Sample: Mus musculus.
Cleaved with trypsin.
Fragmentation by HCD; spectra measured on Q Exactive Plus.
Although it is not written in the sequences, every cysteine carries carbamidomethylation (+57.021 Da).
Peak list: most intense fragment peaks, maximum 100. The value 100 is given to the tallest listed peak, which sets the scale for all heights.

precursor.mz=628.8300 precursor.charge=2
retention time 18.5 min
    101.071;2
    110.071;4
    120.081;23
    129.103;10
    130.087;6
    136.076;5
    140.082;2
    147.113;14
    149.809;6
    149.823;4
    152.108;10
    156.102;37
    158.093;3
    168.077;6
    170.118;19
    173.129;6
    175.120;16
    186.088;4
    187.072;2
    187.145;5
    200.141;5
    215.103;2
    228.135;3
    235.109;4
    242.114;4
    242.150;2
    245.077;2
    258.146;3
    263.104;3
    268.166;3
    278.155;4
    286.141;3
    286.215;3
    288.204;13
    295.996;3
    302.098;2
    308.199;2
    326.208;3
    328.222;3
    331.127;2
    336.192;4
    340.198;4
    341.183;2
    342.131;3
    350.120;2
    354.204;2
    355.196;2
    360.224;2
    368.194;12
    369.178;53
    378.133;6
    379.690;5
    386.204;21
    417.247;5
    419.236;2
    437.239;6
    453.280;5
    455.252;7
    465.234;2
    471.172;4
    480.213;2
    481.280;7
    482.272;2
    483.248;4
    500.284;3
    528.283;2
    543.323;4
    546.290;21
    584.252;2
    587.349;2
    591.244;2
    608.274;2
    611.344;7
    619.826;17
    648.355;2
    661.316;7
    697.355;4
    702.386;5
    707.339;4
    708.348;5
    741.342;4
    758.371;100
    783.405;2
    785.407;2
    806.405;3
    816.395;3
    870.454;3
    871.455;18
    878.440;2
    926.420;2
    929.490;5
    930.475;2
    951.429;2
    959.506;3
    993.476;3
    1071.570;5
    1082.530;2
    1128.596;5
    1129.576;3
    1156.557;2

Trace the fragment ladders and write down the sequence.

The precursor m/z of 628.8300 at charge 2+ translates to a neutral mass of 1255.645 Da.

Reading from the C-terminal end, the y series starts at water plus a proton (19.018):
y1 175.120: +156.102 = R
y2 288.204: +113.084 = L/I
y3 417.247: +129.043 = E
y4 546.290: +129.043 = E
y5 661.316: +115.026 = D
y6 758.371: +97.055 = P
y7 871.455: +113.084 = L/I
y ion 1071.570: +200.115 = a gap consistent with L/I + S, or T + V
y ion 1128.596: +57.026 = G
Whole peptide (MH+) minus the last y ion: 128.06 = Q

From a start of one proton (1.007), the b ions read from the N-terminal end:
b2 186.088: +185.081 = a gap consistent with A + N, or G + Q
b ion 386.204: +200.116 = a gap consistent with L/I + S, or T + V
b ion 1082.530: +696.326 = residues left unassigned
What remains between the final b ion and the whole peptide (MH+, less water)? 156.11 = R

Together the steps give QG{200.116}LPDEELR, with each open stretch written as its mass. Any L could be I.

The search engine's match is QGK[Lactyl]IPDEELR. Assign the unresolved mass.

200.116 = K[Lactyl] (calculated 200.116)
Whole peptide: calculated 1255.641 Da, measured 1255.645.

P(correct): 90%
Annotation:
ion	m/z
a1	101.071
a2	158.093
b2-H2O	168.077
y1	175.120
b2	186.088
internal-DE	245.077
internal-GK[Lactyl]	258.146
y2	288.204
internal-PDE	342.131
b3-H2O	368.194
b3-NH3	369.178
y6 2+	379.690
b3	386.204
y3	417.247
internal-PDEE	471.172
b4-H2O	481.280
y4-H2O	528.283
y4	546.290
precursor-H2O 2+	619.826
y5	661.316
y6-NH3	741.342
y6	758.371
y7	871.455
y8	1071.570
b9	1082.530
y9	1128.596